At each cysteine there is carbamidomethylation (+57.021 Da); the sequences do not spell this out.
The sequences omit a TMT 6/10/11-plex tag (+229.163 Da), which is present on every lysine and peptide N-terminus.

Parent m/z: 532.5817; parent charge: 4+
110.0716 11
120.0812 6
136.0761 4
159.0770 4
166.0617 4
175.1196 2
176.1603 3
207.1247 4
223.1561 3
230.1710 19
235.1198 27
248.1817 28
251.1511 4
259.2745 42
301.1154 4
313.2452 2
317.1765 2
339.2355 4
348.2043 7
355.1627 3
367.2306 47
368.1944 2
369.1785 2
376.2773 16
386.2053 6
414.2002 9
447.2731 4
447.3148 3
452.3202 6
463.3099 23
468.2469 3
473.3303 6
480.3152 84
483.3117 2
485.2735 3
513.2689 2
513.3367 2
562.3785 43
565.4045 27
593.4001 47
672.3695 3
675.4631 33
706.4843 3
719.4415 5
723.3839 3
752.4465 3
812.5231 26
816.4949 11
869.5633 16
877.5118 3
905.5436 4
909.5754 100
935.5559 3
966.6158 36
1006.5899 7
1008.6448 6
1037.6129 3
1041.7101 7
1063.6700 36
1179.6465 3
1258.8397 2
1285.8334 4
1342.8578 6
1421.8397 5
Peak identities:
m/z 110.0716: H immonium
m/z 207.1247: internal PH-CO
m/z 223.1561: y2-H2O²⁺
m/z 230.1710: tag ion
m/z 235.1198: internal PH
m/z 251.1511: internal HI
m/z 301.1154: internal GGDA
m/z 339.2355: a1
m/z 348.2043: internal PHI
m/z 367.2306: b1
m/z 376.2773: y1
m/z 447.2731: internal LVPH
m/z 452.3202: a2
m/z 463.3099: y2
m/z 480.3152: b2
m/z 562.3785: y3
m/z 565.4045: a3
m/z 593.4001: b3
m/z 675.4631: y4
m/z 706.4843: b4
m/z 812.5231: y5
m/z 909.5754: y6
m/z 935.5559: b7
m/z 1006.5899: b8
m/z 1008.6448: y7
m/z 1421.8397: y12
Peptide call: HLIIGGDALVPHIVSK (very high)
Chemical formula: C93[13C]8H169N23[15N]2O24
Calculated monoisotopic mass: 2126.2981 Da
Intensity explained: 66%
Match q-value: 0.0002
Organism: Bacillus subtilis
Observed mass: 2126.298 Da

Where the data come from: Organism: Bacillus subtilis PY79. Sample conditions: strain: PY79; material: mature spores; extract: high pH reversed-phase peptide fraction; fraction: 7. Protein digestion was performed with trypsin. Acquisition was done on Orbitrap Fusion.